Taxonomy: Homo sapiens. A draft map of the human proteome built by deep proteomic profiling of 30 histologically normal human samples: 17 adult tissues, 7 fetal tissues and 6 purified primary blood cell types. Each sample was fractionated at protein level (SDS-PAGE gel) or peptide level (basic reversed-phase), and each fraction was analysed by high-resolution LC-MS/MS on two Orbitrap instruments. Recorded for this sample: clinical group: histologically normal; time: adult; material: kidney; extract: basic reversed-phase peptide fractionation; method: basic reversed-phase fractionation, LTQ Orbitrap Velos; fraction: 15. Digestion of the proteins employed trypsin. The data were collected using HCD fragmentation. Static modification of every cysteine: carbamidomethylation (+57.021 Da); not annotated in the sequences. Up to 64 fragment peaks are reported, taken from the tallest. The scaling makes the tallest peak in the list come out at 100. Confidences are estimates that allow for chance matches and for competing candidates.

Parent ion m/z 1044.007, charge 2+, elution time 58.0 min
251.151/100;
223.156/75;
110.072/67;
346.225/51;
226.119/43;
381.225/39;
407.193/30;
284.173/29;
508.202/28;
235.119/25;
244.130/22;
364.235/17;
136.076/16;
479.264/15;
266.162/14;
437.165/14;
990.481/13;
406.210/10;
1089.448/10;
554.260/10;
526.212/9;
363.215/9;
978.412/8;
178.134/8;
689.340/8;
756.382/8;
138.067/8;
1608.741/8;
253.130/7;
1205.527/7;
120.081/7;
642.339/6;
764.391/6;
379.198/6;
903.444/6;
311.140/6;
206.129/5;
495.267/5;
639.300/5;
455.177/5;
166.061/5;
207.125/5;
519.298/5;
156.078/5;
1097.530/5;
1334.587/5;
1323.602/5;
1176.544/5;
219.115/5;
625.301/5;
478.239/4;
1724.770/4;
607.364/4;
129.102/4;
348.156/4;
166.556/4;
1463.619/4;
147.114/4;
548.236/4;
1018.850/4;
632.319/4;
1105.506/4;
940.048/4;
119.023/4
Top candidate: HLLN(+0.98)GVEFADSFNFNPHK
Certainty: firm, 99%
Chemical formula: C96H135N25O28
Calculated mass: 2085.9908 Da
Share of listed intensity explained: 63%
Cleavages seen: 14 of 17
Explained peaks: 251.151 b2; 223.156 a2; 110.072 H immonium; 346.225 b3-H2O; 381.225 y3; 284.173 y2; 235.119 internal-PH; 364.235 b3; 479.264 b4; 266.162 y2-H2O; 990.481 y8; 363.215 y3-H2O; 756.382 y6; 1608.741 y14; 120.081 F immonium; 642.339 y5; 764.391 b7; 903.444 y7; 495.267 y4; 207.125 internal-PH-CO; 1097.530 b10; 1323.602 y11; 1176.544 y10; 219.115 internal-FA; 478.239 y4-NH3; 129.102 y1-H2O; 348.156 internal-EFA; 147.114 y1; 1105.506 y9